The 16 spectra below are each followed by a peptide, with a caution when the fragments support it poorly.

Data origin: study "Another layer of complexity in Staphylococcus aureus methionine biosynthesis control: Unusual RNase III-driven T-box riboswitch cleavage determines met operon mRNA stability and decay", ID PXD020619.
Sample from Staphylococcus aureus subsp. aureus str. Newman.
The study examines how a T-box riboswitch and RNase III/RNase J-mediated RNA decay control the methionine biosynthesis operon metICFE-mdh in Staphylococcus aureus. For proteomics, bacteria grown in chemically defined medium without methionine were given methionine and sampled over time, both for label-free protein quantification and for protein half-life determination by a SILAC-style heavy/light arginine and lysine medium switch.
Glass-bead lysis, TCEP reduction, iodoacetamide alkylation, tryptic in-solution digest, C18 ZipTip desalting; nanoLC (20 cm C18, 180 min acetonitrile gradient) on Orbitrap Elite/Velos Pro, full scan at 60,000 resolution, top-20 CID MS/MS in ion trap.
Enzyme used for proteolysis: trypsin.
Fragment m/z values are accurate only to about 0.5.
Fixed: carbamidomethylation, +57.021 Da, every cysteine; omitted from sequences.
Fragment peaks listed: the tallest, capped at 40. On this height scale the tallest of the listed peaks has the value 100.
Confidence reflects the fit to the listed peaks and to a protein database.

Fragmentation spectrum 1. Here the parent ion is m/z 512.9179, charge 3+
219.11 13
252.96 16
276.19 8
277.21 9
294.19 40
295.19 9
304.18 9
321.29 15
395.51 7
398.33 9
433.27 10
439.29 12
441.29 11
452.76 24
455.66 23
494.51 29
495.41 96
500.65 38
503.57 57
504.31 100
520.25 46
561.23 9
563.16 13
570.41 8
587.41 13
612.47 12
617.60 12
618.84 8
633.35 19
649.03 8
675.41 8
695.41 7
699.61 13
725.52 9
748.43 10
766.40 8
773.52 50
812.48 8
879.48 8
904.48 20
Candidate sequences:
#1 RQIYNNDISEER - high, 99%
Source protein: Uncharacterized protein (NWMN_0969, A0A0H3KFQ4)
Location: 316-327
Assignments:
219.11 13 unknown
252.96 16 unknown
276.19 8 unknown
277.21 9 unknown
294.19 40 unknown
295.19 9 unknown
304.18 9 y2
321.29 15 unknown
395.51 7 b6^2
398.33 9 b3
433.27 10 y3
439.29 12 unknown
441.29 11 unknown
452.76 24 b7^2
455.66 23 unknown
494.51 29 unknown
495.41 96 unknown
500.65 38 unknown
503.57 57 unknown
504.31 100 unknown
520.25 46 y4
561.23 9 b4 or y9-18^2
563.16 13 unknown
570.41 8 y9^2
587.41 13 unknown
612.47 12 unknown
617.60 12 b10^2
618.84 8 unknown
633.35 19 y5
649.03 8 unknown
675.41 8 b5
695.41 7 unknown
699.61 13 unknown
725.52 9 unknown
748.43 10 y6
766.40 8 unknown
773.52 50 unknown
812.48 8 unknown
879.48 8 unknown
904.48 20 b7

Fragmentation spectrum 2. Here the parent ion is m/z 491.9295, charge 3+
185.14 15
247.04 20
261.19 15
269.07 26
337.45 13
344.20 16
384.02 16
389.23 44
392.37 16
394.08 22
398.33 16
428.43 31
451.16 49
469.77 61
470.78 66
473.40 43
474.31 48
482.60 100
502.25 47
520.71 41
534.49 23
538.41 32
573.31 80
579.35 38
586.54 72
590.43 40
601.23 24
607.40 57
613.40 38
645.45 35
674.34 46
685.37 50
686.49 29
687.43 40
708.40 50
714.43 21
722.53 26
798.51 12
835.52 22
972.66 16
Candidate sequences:
#1 LAVNEM[+15.9949]LNAIQNK - high, 99%
Source protein: Protein/nucleic acid deglycase HchA (hchA, A6QEK3)
Location: 280-292
Assignments:
185.14 15 b2
247.04 20 unknown
261.19 15 y2
269.07 26 unknown
337.45 13 unknown
344.20 16 y6^2
384.02 16 unknown
389.23 44 y3
392.37 16 unknown
394.08 22 b7^2
398.33 16 b4
428.43 31 unknown
451.16 49 b8^2
469.77 61 unknown
470.78 66 unknown
473.40 43 unknown
474.31 48 y8^2
482.60 100 unknown
502.25 47 y4
520.71 41 unknown
534.49 23 b10-18^2
538.41 32 unknown
573.31 80 y5
579.35 38 unknown
586.54 72 unknown
590.43 40 unknown
601.23 24 unknown
607.40 57 b11^2
613.40 38 unknown
645.45 35 y11^2
674.34 46 b6
685.37 50 unknown
686.49 29 unknown
687.43 40 y6
708.40 50 unknown
714.43 21 unknown
722.53 26 unknown
798.51 12 unknown
835.52 22 unknown
972.66 16 unknown

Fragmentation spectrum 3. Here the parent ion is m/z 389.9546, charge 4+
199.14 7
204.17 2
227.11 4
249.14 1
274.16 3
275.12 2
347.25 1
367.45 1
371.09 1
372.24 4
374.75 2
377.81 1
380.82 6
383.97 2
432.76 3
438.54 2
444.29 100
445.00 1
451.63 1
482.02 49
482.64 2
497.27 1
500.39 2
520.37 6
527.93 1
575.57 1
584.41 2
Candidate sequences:
#1 ILYQHELYGHQR - high, 99%
Source protein: Luciferase-like monooxygenase (NWMN_0331, A0A0H3K666)
Location: 306-317
Assignments:
199.14 7 a2
204.17 2 unknown
227.11 4 b2
249.14 1 unknown
274.16 3 unknown
275.12 2 unknown
347.25 1 unknown
367.45 1 unknown
371.09 1 unknown
372.24 4 b3-18
374.75 2 unknown
377.81 1 unknown
380.82 6 unknown
383.97 2 unknown
432.76 3 unknown
438.54 2 unknown
444.29 100 y10^3
445.00 1 unknown
451.63 1 unknown
482.02 49 y11^3
482.64 2 unknown
497.27 1 unknown
500.39 2 b4-18
520.37 6 y8^2
527.93 1 unknown
575.57 1 unknown
584.41 2 y9^2

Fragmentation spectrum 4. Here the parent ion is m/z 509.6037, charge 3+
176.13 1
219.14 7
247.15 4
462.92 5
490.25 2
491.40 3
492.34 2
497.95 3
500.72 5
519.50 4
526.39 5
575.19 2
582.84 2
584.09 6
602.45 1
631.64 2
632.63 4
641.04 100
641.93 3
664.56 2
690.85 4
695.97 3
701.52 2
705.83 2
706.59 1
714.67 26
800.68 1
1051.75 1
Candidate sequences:
#1 VFNEIGQNVLEHK - high, 99%
Source protein: Putative competence-damage inducible protein (cinA, A0A0H3K8B0)
Location: 28-40
Assignments:
176.13 1 unknown
219.14 7 a2
247.15 4 b2
462.92 5 y8^2
490.25 2 b4
491.40 3 unknown
492.34 2 unknown
497.95 3 unknown
500.72 5 unknown
519.50 4 y9^2
526.39 5 y4
575.19 2 unknown
582.84 2 unknown
584.09 6 y10^2
602.45 1 unknown
631.64 2 unknown
632.63 4 unknown
641.04 100 y11^2
641.93 3 unknown
664.56 2 unknown
690.85 4 b12^2
695.97 3 unknown
701.52 2 unknown
705.83 2 unknown
706.59 1 unknown
714.67 26 y12^2
800.68 1 unknown
1051.75 1 unknown

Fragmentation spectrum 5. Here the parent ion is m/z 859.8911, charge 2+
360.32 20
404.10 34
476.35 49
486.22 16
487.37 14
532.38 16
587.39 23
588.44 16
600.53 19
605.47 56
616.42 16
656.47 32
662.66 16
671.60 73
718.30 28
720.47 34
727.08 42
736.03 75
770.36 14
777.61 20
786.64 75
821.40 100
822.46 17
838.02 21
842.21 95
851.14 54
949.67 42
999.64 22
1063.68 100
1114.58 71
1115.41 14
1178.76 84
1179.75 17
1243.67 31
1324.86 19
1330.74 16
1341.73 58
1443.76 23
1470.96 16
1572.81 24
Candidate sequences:
#1 FTEYDNKTDESIEK - high, 99%
Source protein: Uncharacterized protein (NWMN_1645, A0A0H3K8U0)
Location: 93-106
Assignments:
360.32 20 b3-18
404.10 34 unknown
476.35 49 y4
486.22 16 unknown
487.37 14 unknown
532.38 16 y9^2
587.39 23 y5-18
588.44 16 unknown
600.53 19 unknown
605.47 56 y5
616.42 16 unknown
656.47 32 b5
662.66 16 y11-18^2
671.60 73 y11^2
718.30 28 unknown
720.47 34 y6
727.08 42 unknown
736.03 75 y12^2
770.36 14 b6
777.61 20 y13-18^2
786.64 75 y13^2
821.40 100 y7
822.46 17 y7 13C
838.02 21 unknown
842.21 95 unknown
851.14 54 precursor-18^2
949.67 42 y8
999.64 22 b8
1063.68 100 y9
1114.58 71 b9
1115.41 14 b9 13C
1178.76 84 y10
1179.75 17 y10 13C
1243.67 31 b10
1324.86 19 unknown
1330.74 16 b11
1341.73 58 y11
1443.76 23 b12
1470.96 16 y12
1572.81 24 b13

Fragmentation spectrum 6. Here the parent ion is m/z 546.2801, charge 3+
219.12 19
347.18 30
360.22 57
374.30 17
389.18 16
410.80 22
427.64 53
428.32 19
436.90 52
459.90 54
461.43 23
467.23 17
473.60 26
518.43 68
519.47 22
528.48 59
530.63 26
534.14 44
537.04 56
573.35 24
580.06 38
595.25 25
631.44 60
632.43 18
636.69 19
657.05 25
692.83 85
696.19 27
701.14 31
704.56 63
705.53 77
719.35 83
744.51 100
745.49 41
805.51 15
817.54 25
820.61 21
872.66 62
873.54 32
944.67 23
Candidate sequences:
#1 AYGAELVLTPGSEAMK - fairly high, 90%
Source protein: Cysteine synthase (cysK, P63870)
Location: 110-125
Assignments:
219.12 19 unknown
347.18 30 unknown
360.22 57 y7^2
374.30 17 unknown
389.18 16 unknown
410.80 22 y8^2
427.64 53 unknown
428.32 19 unknown
436.90 52 unknown
459.90 54 b9^2
461.43 23 unknown
467.23 17 y9^2
473.60 26 unknown
518.43 68 unknown
519.47 22 unknown
528.48 59 unknown
530.63 26 unknown
534.14 44 unknown
537.04 56 b11^2
573.35 24 y11^2
580.06 38 unknown
595.25 25 unknown
631.44 60 unknown
632.43 18 unknown
636.69 19 unknown
657.05 25 unknown
692.83 85 unknown
696.19 27 unknown
701.14 31 unknown
704.56 63 b7
705.53 77 unknown
719.35 83 y7
744.51 100 unknown
745.49 41 unknown
805.51 15 unknown
817.54 25 b8
820.61 21 y8
872.66 62 unknown
873.54 32 unknown
944.67 23 unknown

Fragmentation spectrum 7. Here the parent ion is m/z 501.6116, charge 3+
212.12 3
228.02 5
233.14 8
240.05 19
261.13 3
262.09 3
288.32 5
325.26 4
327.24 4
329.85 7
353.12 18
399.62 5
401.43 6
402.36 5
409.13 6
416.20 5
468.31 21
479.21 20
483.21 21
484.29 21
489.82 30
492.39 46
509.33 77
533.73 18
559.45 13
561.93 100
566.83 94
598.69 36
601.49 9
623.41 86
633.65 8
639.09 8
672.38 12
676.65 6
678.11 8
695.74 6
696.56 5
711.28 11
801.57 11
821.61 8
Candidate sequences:
#1 EQLDPVYKEIIR - high, 99%
Assignments:
212.12 3 unknown
228.02 5 unknown
233.14 8 unknown
240.05 19 b2-18
261.13 3 unknown
262.09 3 unknown
288.32 5 y2
325.26 4 unknown
327.24 4 unknown
329.85 7 y5^2
353.12 18 b3-18
399.62 5 unknown
401.43 6 y3
402.36 5 unknown
409.13 6 unknown
416.20 5 unknown
468.31 21 b4-18
479.21 20 unknown
483.21 21 unknown
484.29 21 unknown
489.82 30 unknown
492.39 46 unknown
509.33 77 y8^2
533.73 18 unknown
559.45 13 unknown
561.93 100 unknown
566.83 94 y9^2
598.69 36 unknown
601.49 9 unknown
623.41 86 y10^2
633.65 8 unknown
639.09 8 unknown
672.38 12 unknown
676.65 6 unknown
678.11 8 unknown
695.74 6 unknown
696.56 5 unknown
711.28 11 unknown
801.57 11 unknown
821.61 8 y6

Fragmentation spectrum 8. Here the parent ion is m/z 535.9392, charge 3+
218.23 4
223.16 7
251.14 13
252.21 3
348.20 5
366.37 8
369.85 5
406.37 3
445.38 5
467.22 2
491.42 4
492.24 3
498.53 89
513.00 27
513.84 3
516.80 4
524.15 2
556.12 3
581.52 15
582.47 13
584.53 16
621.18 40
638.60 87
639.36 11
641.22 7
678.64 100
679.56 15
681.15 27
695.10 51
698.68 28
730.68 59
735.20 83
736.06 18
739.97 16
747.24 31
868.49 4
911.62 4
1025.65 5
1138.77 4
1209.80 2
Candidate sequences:
#1 HLDTDRFFENIAK - high, 99%
Source protein: 5-methyltetrahydrofolate-homocysteine methyltransferase (metH, A0A0H3KAS5)
Location: 332-344
Assignments:
218.23 4 y2
223.16 7 unknown
251.14 13 b2
252.21 3 unknown
348.20 5 b3-18
366.37 8 b3
369.85 5 b6^2
406.37 3 unknown
445.38 5 y4
467.22 2 b4
491.42 4 unknown
492.24 3 unknown
498.53 89 unknown
513.00 27 y8^2
513.84 3 unknown
516.80 4 b8^2
524.15 2 unknown
556.12 3 unknown
581.52 15 b9^2
582.47 13 unknown
584.53 16 unknown
621.18 40 y10^2
638.60 87 b10^2
639.36 11 unknown
641.22 7 unknown
678.64 100 y11^2
679.56 15 unknown
681.15 27 unknown
695.10 51 b11^2
698.68 28 unknown
730.68 59 b12^2
735.20 83 y12^2
736.06 18 unknown
739.97 16 unknown
747.24 31 unknown
868.49 4 unknown
911.62 4 unknown
1025.65 5 unknown
1138.77 4 unknown
1209.80 2 unknown

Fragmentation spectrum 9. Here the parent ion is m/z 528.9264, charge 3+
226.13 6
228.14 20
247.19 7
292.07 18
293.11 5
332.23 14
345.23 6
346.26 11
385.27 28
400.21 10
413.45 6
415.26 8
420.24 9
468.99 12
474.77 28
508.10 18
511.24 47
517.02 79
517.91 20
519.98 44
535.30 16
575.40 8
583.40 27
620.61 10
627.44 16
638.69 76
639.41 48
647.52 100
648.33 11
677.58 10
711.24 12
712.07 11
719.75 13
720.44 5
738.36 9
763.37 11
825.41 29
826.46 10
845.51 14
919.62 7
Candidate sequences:
#1 YKQDPQSYKDNAK - high, 99%
Source protein: Uncharacterized protein (NWMN_1645, A0A0H3K8U0)
Location: 38-50
Assignments:
226.13 6 unknown
228.14 20 unknown
247.19 7 y6^3
292.07 18 b2
293.11 5 unknown
332.23 14 y3
345.23 6 unknown
346.26 11 unknown
385.27 28 unknown
400.21 10 unknown
413.45 6 y7^2
415.26 8 b7-18^2
420.24 9 b3
468.99 12 unknown
474.77 28 unknown
508.10 18 unknown
511.24 47 unknown
517.02 79 unknown
517.91 20 unknown
519.98 44 unknown
535.30 16 b4
575.40 8 y5
583.40 27 y10^2
620.61 10 unknown
627.44 16 b10^2
638.69 76 unknown
639.41 48 unknown
647.52 100 y11^2
648.33 11 unknown
677.58 10 unknown
711.24 12 unknown
712.07 11 unknown
719.75 13 b12^2
720.44 5 unknown
738.36 9 y6
763.37 11 unknown
825.41 29 y7
826.46 10 y7 13C
845.51 14 unknown
919.62 7 unknown

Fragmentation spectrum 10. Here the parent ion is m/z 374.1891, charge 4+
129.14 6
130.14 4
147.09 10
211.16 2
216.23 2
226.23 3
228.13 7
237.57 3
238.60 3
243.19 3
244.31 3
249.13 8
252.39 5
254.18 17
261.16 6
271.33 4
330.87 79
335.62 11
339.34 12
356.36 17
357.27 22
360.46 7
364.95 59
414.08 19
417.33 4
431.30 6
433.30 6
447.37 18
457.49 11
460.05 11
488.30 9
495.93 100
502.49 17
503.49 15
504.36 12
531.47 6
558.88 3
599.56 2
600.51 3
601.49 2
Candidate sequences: no reliable match

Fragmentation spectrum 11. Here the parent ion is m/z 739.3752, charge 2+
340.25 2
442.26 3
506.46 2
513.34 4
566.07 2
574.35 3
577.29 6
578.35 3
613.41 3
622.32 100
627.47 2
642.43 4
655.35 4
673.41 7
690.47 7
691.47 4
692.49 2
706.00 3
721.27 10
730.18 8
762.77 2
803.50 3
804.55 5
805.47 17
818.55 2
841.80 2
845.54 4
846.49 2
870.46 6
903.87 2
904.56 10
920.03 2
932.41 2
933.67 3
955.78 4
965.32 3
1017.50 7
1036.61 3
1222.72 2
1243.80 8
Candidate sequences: none found

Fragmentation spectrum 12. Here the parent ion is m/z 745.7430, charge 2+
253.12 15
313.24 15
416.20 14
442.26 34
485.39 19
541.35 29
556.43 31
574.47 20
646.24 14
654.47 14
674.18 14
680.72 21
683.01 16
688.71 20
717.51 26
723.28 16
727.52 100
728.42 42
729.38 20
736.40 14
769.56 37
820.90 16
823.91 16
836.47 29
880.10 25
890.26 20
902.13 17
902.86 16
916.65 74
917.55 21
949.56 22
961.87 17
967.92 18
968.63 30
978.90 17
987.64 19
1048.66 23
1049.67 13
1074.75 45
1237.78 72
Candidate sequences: unassigned

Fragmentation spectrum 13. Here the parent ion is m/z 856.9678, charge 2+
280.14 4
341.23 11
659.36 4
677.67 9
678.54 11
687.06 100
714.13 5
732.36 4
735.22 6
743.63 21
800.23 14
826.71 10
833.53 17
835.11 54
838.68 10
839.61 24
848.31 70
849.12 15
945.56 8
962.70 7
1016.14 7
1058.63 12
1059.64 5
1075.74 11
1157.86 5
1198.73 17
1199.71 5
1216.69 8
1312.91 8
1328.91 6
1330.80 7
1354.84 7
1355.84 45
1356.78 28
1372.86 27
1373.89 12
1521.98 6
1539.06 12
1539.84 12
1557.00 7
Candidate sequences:
#1 NLIPTVIETTNRGER - high, 99%
Source protein: ATP-dependent Clp protease proteolytic subunit (clpP, A6QF76)
Location: 2-16
Assignments:
280.14 4 unknown
341.23 11 b3
659.36 4 unknown
677.67 9 unknown
678.54 11 unknown
687.06 100 y12^2
714.13 5 unknown
732.36 4 y6
735.22 6 unknown
743.63 21 y13^2
800.23 14 y14^2
826.71 10 unknown
833.53 17 y7
835.11 54 unknown
838.68 10 unknown
839.61 24 unknown
848.31 70 precursor-18^2
849.12 15 unknown
945.56 8 y8-17
962.70 7 y8
1016.14 7 unknown
1058.63 12 y9-17
1059.64 5 y9-17 13C
1075.74 11 y9
1157.86 5 y10-17
1198.73 17 unknown
1199.71 5 unknown
1216.69 8 unknown
1312.91 8 unknown
1328.91 6 unknown
1330.80 7 unknown
1354.84 7 y12-18
1355.84 45 y12-17
1356.78 28 y12-17 13C
1372.86 27 y12
1373.89 12 y12 13C
1521.98 6 b14-17
1539.06 12 b14
1539.84 12 unknown
1557.00 7 unknown

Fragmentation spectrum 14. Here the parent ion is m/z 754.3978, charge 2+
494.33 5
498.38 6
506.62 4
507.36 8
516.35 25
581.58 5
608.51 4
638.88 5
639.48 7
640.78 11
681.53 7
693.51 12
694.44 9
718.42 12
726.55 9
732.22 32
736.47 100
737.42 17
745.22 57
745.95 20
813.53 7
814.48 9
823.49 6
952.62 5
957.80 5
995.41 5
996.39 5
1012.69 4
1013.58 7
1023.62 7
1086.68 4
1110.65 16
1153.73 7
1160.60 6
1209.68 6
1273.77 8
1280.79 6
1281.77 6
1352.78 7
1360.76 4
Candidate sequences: not identified

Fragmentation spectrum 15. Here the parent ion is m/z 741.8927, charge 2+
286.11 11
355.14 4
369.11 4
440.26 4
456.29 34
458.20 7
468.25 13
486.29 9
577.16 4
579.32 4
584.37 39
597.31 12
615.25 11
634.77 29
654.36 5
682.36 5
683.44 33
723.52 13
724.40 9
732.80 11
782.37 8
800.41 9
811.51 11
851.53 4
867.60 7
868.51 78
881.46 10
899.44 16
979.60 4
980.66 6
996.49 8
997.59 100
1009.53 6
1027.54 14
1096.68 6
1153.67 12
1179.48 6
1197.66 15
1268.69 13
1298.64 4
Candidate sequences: not identified

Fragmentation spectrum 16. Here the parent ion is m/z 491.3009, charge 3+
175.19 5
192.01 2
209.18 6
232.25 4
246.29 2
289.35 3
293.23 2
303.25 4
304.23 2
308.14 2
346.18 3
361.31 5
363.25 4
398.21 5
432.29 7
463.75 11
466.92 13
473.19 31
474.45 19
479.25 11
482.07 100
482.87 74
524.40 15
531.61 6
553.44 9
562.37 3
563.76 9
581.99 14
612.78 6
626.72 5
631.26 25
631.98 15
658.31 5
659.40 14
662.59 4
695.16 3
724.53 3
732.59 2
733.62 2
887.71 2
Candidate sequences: no peptide assigned